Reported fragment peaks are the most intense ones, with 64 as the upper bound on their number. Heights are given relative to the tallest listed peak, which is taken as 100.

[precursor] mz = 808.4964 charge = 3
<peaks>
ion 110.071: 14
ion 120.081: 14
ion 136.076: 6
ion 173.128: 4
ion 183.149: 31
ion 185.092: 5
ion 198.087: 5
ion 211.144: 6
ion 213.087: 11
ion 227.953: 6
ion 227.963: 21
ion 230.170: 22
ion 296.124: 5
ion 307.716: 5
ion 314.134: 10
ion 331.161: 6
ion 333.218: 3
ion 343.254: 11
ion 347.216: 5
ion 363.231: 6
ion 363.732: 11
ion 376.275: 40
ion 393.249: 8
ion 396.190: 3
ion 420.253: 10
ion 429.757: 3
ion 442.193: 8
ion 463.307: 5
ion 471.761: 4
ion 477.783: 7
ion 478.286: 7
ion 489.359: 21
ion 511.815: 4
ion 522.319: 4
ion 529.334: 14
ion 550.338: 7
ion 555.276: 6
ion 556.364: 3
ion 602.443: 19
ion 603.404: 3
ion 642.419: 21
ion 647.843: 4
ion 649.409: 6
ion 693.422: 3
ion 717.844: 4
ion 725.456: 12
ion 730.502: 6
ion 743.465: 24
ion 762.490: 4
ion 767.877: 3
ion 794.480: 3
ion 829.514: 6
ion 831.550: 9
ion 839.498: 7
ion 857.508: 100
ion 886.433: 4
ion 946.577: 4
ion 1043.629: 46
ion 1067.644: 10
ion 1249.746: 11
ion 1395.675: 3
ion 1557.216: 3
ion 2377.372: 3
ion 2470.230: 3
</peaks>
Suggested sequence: [TMT6plex]-IWLTNPILSIPDTQLLK[TMT6plex]
Reliability: 99%
Formula: C109[13C]8H193N23[15N]2O29; Theoretical neutral mass: 2422.4605 Da; Matched intensity: 69%; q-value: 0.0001; Species: Drosophila melanogaster
Labelled peaks: 376.28 [y_1], 489.36 [y_2], 602.44 [y_3], 730.50 [y_4], 831.55 [y_5], 946.58 [y_6], 1043.63 [y_7], 522.32 [y_7 2+], 343.25 [b_1], 529.33 [b_2], 642.42 [b_3], 743.47 [b_4], 857.51 [b_5], 1067.64 [b_7], 725.46 [b_4-H2O], 839.50 [b_5-H2O], 1249.75 [b_9-H2O], 829.51 [a_5], 183.15 [internal PI-CO], 185.09 [internal PD-CO], 211.14 [internal PI], 213.09 [internal PD], 296.12 [internal PDT-H2O], 314.13 [internal PDT], 442.19 [internal PDTQ], 555.28 [internal PDTQL], 230.17 [tag ion]

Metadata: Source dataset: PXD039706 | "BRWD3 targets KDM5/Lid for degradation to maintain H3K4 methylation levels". Organism of origin: Drosophila melanogaster. Sample details: material: embryos; time: 18-24 h after egg laying; extract: anti-HA immunoprecipitation; mixed conditions: BRWD3-HA IP and Oregon-R control IP, 3 replicates each. Cleavage enzyme: trypsin. For these measurements the instrument was Orbitrap Fusion and fragmentation was done by HCD.